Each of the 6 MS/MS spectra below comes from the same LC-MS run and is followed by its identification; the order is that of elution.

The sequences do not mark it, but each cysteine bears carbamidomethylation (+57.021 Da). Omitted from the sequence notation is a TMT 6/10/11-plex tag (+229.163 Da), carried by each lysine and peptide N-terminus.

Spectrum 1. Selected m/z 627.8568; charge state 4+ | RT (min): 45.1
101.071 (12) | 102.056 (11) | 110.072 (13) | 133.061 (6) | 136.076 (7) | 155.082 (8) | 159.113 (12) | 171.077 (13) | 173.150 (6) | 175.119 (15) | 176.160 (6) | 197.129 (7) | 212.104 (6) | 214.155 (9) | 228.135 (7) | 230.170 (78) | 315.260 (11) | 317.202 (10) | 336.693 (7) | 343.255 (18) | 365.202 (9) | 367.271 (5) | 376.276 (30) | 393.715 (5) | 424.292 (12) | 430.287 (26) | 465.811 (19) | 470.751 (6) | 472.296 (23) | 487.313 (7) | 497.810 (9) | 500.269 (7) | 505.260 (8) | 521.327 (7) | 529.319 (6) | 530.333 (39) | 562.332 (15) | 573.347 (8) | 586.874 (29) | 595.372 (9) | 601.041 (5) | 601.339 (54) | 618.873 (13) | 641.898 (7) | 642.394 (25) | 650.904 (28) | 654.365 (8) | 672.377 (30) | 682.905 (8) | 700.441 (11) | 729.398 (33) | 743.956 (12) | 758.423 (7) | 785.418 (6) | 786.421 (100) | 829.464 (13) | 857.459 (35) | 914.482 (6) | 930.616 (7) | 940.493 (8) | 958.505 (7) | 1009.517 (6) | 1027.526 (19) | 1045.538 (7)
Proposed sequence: LEEAGGATSVQIEM[Oxidation]NKK - 99%
Explained intensity: 70% | Cleavages seen: 16 of 16 | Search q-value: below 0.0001 | Measured neutral mass: 2507.398 Da | Residues the ladder does not order: none
Identified fragments:
101.071 (12) Imm-Q | 102.056 (11) Imm-E | 110.072 (13) unknown | 133.061 (6) unknown | 136.076 (7) unknown | 155.082 (8) unknown | 159.113 (12) unknown | 171.077 (13) unknown | 173.150 (6) unknown | 175.119 (15) unknown | 176.160 (6) unknown | 197.129 (7) unknown | 212.104 (6) unknown | 214.155 (9) unknown | 228.135 (7) VQ internal | 230.170 (78) whole tag | 315.260 (11) a1+ | 317.202 (10) unknown | 336.693 (7) unknown | 343.255 (18) b1+ | 365.202 (9) unknown | 367.271 (5) y2++ | 376.276 (30) y1+ | 393.715 (5) unknown | 424.292 (12) y3++ | 430.287 (26) unknown | 465.811 (19) y4-CH4SO++ | 470.751 (6) unknown | 472.296 (23) b2+ | 487.313 (7) unknown | 497.810 (9) y4++ | 500.269 (7) unknown | 505.260 (8) unknown | 521.327 (7) unknown | 529.319 (6) unknown | 530.333 (39) y5-CH4SO++ | 562.332 (15) y5++ | 573.347 (8) a3+ | 586.874 (29) y6-CH4SO++ | 595.372 (9) unknown | 601.041 (5) unknown | 601.339 (54) b3+ | 618.873 (13) y6++ | 641.898 (7) unknown | 642.394 (25) unknown | 650.904 (28) y7-CH4SO++ | 654.365 (8) b4-H2O+ | 672.377 (30) b4+ | 682.905 (8) y7++ | 700.441 (11) unknown | 729.398 (33) b5+ | 743.956 (12) unknown | 758.423 (7) a6+ | 785.418 (6) unknown | 786.421 (100) b6+ | 829.464 (13) a7+ | 857.459 (35) b7+ | 914.482 (6) unknown | 930.616 (7) y4-CH4SO+ | 940.493 (8) b8-H2O+ | 958.505 (7) b8+ | 1009.517 (6) unknown | 1027.526 (19) b9-H2O+ | 1045.538 (7) b9+

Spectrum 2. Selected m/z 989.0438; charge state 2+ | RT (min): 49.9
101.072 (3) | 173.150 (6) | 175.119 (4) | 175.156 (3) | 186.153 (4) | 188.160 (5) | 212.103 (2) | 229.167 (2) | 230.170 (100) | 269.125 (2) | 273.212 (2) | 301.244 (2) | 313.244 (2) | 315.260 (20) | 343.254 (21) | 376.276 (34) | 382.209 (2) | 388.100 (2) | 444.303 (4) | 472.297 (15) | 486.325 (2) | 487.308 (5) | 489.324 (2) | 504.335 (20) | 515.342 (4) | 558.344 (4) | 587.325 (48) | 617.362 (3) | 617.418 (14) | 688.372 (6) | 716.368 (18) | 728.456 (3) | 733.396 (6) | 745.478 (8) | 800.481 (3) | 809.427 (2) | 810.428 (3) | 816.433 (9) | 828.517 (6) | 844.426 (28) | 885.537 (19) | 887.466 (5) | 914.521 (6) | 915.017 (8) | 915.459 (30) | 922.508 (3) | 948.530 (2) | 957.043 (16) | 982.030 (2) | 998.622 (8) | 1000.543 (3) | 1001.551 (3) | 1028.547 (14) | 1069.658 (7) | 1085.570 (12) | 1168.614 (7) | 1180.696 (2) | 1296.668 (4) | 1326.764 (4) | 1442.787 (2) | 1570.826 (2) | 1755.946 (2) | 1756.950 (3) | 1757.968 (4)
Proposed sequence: IEDEQALGM[Oxidation]QLQK - 99%
Explained intensity: 82% | Cleavages seen: 12 of 12 | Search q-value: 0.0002 | Measured neutral mass: 1976.073 Da | Residues the ladder does not order: none
Identified fragments:
101.072 (3) Imm-Q | 173.150 (6) unknown | 175.119 (4) unknown | 175.156 (3) unknown | 186.153 (4) unknown | 188.160 (5) unknown | 212.103 (2) unknown | 229.167 (2) unknown | 230.170 (100) whole tag | 269.125 (2) unknown | 273.212 (2) unknown | 301.244 (2) unknown | 313.244 (2) unknown | 315.260 (20) a1+ | 343.254 (21) b1+ | 376.276 (34) y1+ | 382.209 (2) unknown | 388.100 (2) unknown | 444.303 (4) a2+ | 472.297 (15) b2+ | 486.325 (2) y2-H2O+ | 487.308 (5) y2-NH3+ | 489.324 (2) unknown | 504.335 (20) y2+ | 515.342 (4) unknown | 558.344 (4) unknown | 587.325 (48) b3+ | 617.362 (3) unknown | 617.418 (14) y3+ | 688.372 (6) a4+ | 716.368 (18) b4+ | 728.456 (3) y4-NH3+ | 733.396 (6) unknown | 745.478 (8) y4+ | 800.481 (3) unknown | 809.427 (2) unknown | 810.428 (3) unknown | 816.433 (9) a5+ | 828.517 (6) y5-CH4SO+ | 844.426 (28) b5+ | 885.537 (19) y6-CH4SO+ | 887.466 (5) a6+ | 914.521 (6) unknown | 915.017 (8) unknown | 915.459 (30) b6+ | 922.508 (3) unknown | 948.530 (2) unknown | 957.043 (16) parent-CH4SO++ | 982.030 (2) unknown | 998.622 (8) y7-CH4SO+ | 1000.543 (3) unknown | 1001.551 (3) unknown | 1028.547 (14) b7+ | 1069.658 (7) y8-CH4SO+ | 1085.570 (12) b8+ | 1168.614 (7) b9-CH4SO+ | 1180.696 (2) unknown | 1296.668 (4) b10-CH4SO+ | 1326.764 (4) y10-CH4SO+ | 1442.787 (2) unknown | 1570.826 (2) y12-CH4SO+ | 1755.946 (2) unknown | 1756.950 (3) unknown | 1757.968 (4) unknown

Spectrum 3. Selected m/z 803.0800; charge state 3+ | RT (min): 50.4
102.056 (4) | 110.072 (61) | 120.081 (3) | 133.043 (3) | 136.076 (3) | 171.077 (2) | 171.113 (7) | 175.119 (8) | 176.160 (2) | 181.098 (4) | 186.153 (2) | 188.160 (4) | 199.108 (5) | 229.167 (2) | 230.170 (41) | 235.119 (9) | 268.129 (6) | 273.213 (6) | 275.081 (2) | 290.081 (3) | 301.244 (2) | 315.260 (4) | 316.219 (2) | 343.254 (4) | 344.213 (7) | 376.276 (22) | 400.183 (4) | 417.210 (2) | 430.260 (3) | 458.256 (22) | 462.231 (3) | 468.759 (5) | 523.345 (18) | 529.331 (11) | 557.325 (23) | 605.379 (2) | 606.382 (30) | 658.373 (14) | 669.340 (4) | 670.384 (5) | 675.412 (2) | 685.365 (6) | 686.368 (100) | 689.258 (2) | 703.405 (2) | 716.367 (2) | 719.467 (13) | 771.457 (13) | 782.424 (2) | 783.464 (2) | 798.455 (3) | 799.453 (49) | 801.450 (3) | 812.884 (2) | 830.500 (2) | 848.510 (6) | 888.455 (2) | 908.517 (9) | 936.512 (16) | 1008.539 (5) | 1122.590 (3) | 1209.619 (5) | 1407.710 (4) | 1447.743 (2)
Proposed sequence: NNVEIHPTSNCEIM[Oxidation]FK - 99%
Explained intensity: 88% | Cleavages seen: 10 of 15 | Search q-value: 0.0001 | Protein match: Titin (Ttn, A2ASS6) | Location: 9174-9189 | Measured neutral mass: 2406.218 Da | Residues the ladder does not order: P7-E12
Identified fragments:
102.056 (4) Imm-E | 110.072 (61) Imm-H | 120.081 (3) Imm-F | 133.043 (3) Imm-C(cam) | 136.076 (3) unknown | 171.077 (2) unknown | 171.113 (7) PT-CO internal | 175.119 (8) unknown | 176.160 (2) unknown | 181.098 (4) PT-H2O internal | 186.153 (2) unknown | 188.160 (4) unknown | 199.108 (5) PT internal | 229.167 (2) unknown | 230.170 (41) whole tag | 235.119 (9) HP internal | 268.129 (6) unknown | 273.213 (6) unknown | 275.081 (2) NC internal | 290.081 (3) CE internal | 301.244 (2) unknown | 315.260 (4) unknown | 316.219 (2) a1+ | 343.254 (4) unknown | 344.213 (7) b1+ | 376.276 (22) y1+ | 400.183 (4) PTSN internal | 417.210 (2) unknown | 430.260 (3) a2+ | 458.256 (22) b2+ | 462.231 (3) unknown | 468.759 (5) b6++ | 523.345 (18) y2+ | 529.331 (11) a3+ | 557.325 (23) b3+ | 605.379 (2) unknown | 606.382 (30) y3-CH4SO+ | 658.373 (14) a4+ | 669.340 (4) b4-NH3+ | 670.384 (5) y3+ | 675.412 (2) unknown | 685.365 (6) unknown | 686.368 (100) b4+ | 689.258 (2) PTSNCE internal | 703.405 (2) unknown | 716.367 (2) unknown | 719.467 (13) y4-CH4SO+ | 771.457 (13) a5+ | 782.424 (2) b5-NH3+ | 783.464 (2) y4+ | 798.455 (3) unknown | 799.453 (49) b5+ | 801.450 (3) unknown | 812.884 (2) b12++ | 830.500 (2) unknown | 848.510 (6) y5-CH4SO+ | 888.455 (2) unknown | 908.517 (9) a6+ | 936.512 (16) b6+ | 1008.539 (5) y6-CH4SO+ | 1122.590 (3) y7-CH4SO+ | 1209.619 (5) y8-CH4SO+ | 1407.710 (4) y10-CH4SO+ | 1447.743 (2) unknown

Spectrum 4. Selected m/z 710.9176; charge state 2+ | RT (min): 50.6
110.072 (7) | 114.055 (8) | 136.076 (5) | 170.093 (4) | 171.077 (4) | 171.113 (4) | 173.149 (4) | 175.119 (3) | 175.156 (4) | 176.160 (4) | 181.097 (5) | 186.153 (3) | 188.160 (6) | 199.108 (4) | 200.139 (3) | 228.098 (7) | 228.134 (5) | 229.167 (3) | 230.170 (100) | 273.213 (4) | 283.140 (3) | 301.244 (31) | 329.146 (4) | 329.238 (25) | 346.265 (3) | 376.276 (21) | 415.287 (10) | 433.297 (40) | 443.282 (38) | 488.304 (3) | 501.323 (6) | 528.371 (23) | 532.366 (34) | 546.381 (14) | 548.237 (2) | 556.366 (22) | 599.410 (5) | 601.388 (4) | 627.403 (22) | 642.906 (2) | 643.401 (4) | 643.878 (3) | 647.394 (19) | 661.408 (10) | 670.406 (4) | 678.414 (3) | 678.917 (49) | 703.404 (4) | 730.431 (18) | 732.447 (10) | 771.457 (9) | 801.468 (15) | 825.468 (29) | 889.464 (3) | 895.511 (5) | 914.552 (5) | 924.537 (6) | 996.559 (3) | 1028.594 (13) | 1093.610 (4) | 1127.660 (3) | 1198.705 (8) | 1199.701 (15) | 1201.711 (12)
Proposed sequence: VNLAM[Oxidation]DVGK - 99%
Explained intensity: 70% | Cleavages seen: 8 of 8 | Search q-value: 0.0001 | Protein match: Pyruvate kinase PKM (Pkm, P52480) | Location: 490-498 | Measured neutral mass: 1419.821 Da | Residues the ladder does not order: none
Identified fragments:
110.072 (7) unknown | 114.055 (8) unknown | 136.076 (5) unknown | 170.093 (4) unknown | 171.077 (4) unknown | 171.113 (4) unknown | 173.149 (4) unknown | 175.119 (3) unknown | 175.156 (4) unknown | 176.160 (4) unknown | 181.097 (5) unknown | 186.153 (3) unknown | 188.160 (6) unknown | 199.108 (4) unknown | 200.139 (3) unknown | 228.098 (7) unknown | 228.134 (5) unknown | 229.167 (3) unknown | 230.170 (100) whole tag | 273.213 (4) unknown | 283.140 (3) unknown | 301.244 (31) a1+ | 329.146 (4) unknown | 329.238 (25) b1+ | 346.265 (3) unknown | 376.276 (21) y1+ | 415.287 (10) a2+ | 433.297 (40) y2+ | 443.282 (38) b2+ | 488.304 (3) unknown | 501.323 (6) unknown | 528.371 (23) a3+ | 532.366 (34) y3+ | 546.381 (14) unknown | 548.237 (2) unknown | 556.366 (22) b3+ | 599.410 (5) a4+ | 601.388 (4) unknown | 627.403 (22) b4+ | 642.906 (2) unknown | 643.401 (4) unknown | 643.878 (3) unknown | 647.394 (19) y4+ | 661.408 (10) unknown | 670.406 (4) unknown | 678.414 (3) unknown | 678.917 (49) parent-CH4SO++ | 703.404 (4) unknown | 730.431 (18) y5-CH4SO+ | 732.447 (10) unknown | 771.457 (9) unknown | 801.468 (15) y6-CH4SO+ | 825.468 (29) b6-CH4SO+ | 889.464 (3) b6+ | 895.511 (5) unknown | 914.552 (5) y7-CH4SO+ | 924.537 (6) b7-CH4SO+ | 996.559 (3) unknown | 1028.594 (13) y8-CH4SO+ | 1093.610 (4) unknown | 1127.660 (3) unknown | 1198.705 (8) unknown | 1199.701 (15) unknown | 1201.711 (12) unknown

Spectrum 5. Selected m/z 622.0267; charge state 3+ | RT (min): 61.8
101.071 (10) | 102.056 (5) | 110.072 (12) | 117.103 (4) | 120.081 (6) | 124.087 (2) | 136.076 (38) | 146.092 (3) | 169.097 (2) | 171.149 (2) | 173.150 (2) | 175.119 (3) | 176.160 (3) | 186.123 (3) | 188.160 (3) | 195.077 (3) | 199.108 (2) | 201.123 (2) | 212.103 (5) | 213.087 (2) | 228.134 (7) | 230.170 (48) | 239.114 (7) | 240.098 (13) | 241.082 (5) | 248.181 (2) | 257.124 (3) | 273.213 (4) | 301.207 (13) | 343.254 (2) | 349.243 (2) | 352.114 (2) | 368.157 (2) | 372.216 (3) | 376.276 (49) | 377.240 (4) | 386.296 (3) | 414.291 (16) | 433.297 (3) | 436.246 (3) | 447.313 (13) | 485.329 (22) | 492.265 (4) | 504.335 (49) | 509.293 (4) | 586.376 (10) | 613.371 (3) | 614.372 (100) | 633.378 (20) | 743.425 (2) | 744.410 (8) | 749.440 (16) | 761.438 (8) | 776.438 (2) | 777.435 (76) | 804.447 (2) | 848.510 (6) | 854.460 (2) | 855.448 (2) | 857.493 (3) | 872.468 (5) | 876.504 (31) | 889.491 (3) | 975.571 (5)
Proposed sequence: ALAEYVVQQEGAK - 99%
Explained intensity: 83% | Cleavages seen: 12 of 12 | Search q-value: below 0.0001 | Protein match: Fatty acyl-CoA reductase 1 (Far1, Q922J9) | Location: 209-221 | Measured neutral mass: 1863.058 Da | Residues the ladder does not order: none
Identified fragments:
101.071 (10) Imm-Q | 102.056 (5) Imm-E | 110.072 (12) unknown | 117.103 (4) unknown | 120.081 (6) unknown | 124.087 (2) unknown | 136.076 (38) Imm-Y | 146.092 (3) unknown | 169.097 (2) unknown | 171.149 (2) unknown | 173.150 (2) unknown | 175.119 (3) unknown | 176.160 (3) unknown | 186.123 (3) unknown | 188.160 (3) unknown | 195.077 (3) unknown | 199.108 (2) unknown | 201.123 (2) unknown | 212.103 (5) unknown | 213.087 (2) unknown | 228.134 (7) VQ internal | 230.170 (48) whole tag | 239.114 (7) unknown | 240.098 (13) unknown | 241.082 (5) unknown | 248.181 (2) unknown | 257.124 (3) QQ internal | 273.213 (4) a1+ | 301.207 (13) b1+ | 343.254 (2) unknown | 349.243 (2) unknown | 352.114 (2) unknown | 368.157 (2) unknown | 372.216 (3) y5-H2O++ | 376.276 (49) y1+ | 377.240 (4) unknown | 386.296 (3) a2+ | 414.291 (16) b2+ | 433.297 (3) unknown | 436.246 (3) y6-H2O++ | 447.313 (13) y2+ | 485.329 (22) b3+ | 492.265 (4) unknown | 504.335 (49) y3+ | 509.293 (4) unknown | 586.376 (10) a4+ | 613.371 (3) unknown | 614.372 (100) b4+ | 633.378 (20) y4+ | 743.425 (2) y5-H2O+ | 744.410 (8) y5-NH3+ | 749.440 (16) a5+ | 761.438 (8) y5+ | 776.438 (2) unknown | 777.435 (76) b5+ | 804.447 (2) unknown | 848.510 (6) a6+ | 854.460 (2) unknown | 855.448 (2) unknown | 857.493 (3) unknown | 872.468 (5) y6-NH3+ | 876.504 (31) b6+ | 889.491 (3) y6+ | 975.571 (5) b7+

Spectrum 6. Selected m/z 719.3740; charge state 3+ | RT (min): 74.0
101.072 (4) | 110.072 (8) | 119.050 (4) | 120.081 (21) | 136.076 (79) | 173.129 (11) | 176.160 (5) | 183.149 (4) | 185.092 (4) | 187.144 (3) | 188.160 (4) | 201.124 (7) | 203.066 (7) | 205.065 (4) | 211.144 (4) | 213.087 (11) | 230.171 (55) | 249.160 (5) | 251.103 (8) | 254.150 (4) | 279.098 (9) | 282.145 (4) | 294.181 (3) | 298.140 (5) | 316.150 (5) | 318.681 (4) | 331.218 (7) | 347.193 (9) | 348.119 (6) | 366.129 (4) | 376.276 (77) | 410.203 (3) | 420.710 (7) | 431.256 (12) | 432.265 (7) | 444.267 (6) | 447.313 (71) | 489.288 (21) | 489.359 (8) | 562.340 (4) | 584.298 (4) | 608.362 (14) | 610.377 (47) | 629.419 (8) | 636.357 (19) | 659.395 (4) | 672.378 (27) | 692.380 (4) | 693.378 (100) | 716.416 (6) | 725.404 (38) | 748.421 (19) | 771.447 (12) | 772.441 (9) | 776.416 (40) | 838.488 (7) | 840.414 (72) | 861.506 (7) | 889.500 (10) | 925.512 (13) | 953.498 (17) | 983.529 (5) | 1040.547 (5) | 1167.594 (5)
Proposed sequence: TTGFGM[Oxidation]IYDSLDYAK - 99%
Explained intensity: 78% | Cleavages seen: 14 of 14 | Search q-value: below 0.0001 | Protein match: Small ribosomal subunit protein eS24 (Rps24, P62849) | Location: 69-83 | Measured neutral mass: 2155.100 Da | Residues the ladder does not order: none
Identified fragments:
101.072 (4) unknown | 110.072 (8) unknown | 119.050 (4) unknown | 120.081 (21) Imm-F | 136.076 (79) Imm-Y | 173.129 (11) SL-CO internal | 176.160 (5) unknown | 183.149 (4) unknown | 185.092 (4) unknown | 187.144 (3) unknown | 188.160 (4) unknown | 201.124 (7) SL internal | 203.066 (7) DS internal | 205.065 (4) GM[Oxidation] internal | 211.144 (4) unknown | 213.087 (11) unknown | 230.171 (55) whole tag | 249.160 (5) unknown | 251.103 (8) YD-CO internal | 254.150 (4) unknown | 279.098 (9) YD internal | 282.145 (4) unknown | 294.181 (3) unknown | 298.140 (5) DSL-H2O internal | 316.150 (5) DSL internal | 318.681 (4) unknown | 331.218 (7) b1+ | 347.193 (9) unknown | 348.119 (6) YDS-H2O internal | 366.129 (4) YDS internal | 376.276 (77) y1+ | 410.203 (3) unknown | 420.710 (7) unknown | 431.256 (12) unknown | 432.265 (7) b2+ | 444.267 (6) unknown | 447.313 (71) y2+ | 489.288 (21) b3+ | 489.359 (8) unknown | 562.340 (4) unknown | 584.298 (4) unknown | 608.362 (14) a4+ | 610.377 (47) y3+ | 629.419 (8) unknown | 636.357 (19) b4+ | 659.395 (4) unknown | 672.378 (27) unknown | 692.380 (4) unknown | 693.378 (100) b5+ | 716.416 (6) unknown | 725.404 (38) y4+ | 748.421 (19) unknown | 771.447 (12) unknown | 772.441 (9) unknown | 776.416 (40) b6-CH4SO+ | 838.488 (7) y5+ | 840.414 (72) b6+ | 861.506 (7) unknown | 889.500 (10) b7-CH4SO+ | 925.512 (13) y6+ | 953.498 (17) b7+ | 983.529 (5) unknown | 1040.547 (5) y7+ | 1167.594 (5) b9-CH4SO+

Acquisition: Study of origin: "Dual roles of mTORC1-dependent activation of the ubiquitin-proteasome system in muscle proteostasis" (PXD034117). Sample organism: Mus musculus. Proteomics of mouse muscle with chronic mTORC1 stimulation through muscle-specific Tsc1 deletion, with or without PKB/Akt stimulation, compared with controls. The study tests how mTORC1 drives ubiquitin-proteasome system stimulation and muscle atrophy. Experimental condition: material: skeletal muscle. Proteolytic enzyme: trypsin. Instrument for these spectra: Q Exactive HF.